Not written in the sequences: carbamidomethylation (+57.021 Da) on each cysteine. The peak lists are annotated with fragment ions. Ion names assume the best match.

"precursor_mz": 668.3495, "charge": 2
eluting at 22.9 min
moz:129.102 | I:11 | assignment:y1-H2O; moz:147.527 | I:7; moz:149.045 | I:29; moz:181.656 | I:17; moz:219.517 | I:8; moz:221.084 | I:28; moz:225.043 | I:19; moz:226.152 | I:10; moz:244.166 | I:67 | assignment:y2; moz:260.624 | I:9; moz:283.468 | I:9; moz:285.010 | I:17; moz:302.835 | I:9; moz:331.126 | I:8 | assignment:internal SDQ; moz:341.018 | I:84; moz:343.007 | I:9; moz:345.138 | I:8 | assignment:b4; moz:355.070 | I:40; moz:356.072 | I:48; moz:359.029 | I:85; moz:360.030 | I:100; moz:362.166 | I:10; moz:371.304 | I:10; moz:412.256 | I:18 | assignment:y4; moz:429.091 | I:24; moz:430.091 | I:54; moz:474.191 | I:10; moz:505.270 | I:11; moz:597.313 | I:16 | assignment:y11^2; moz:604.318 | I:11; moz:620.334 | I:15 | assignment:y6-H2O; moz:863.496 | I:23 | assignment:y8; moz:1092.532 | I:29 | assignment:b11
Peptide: AASDQPKPEPAPK [probable]
Share of listed intensity explained: 23% | Bonds covered: 5 of 12 | From protein: Probable fatty acyl-CoA transferase Rv3272 (Rv3272, P96877) | Taxon: Mycobacterium tuberculosis | Observed mass: 1334.684 Da

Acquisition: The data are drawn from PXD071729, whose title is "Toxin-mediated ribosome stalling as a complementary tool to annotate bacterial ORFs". The origin of the sample is Mycobacterium tuberculosis H37Rv. The digest was prepared with trypsin. Mass spectrometer used: Orbitrap Eclipse.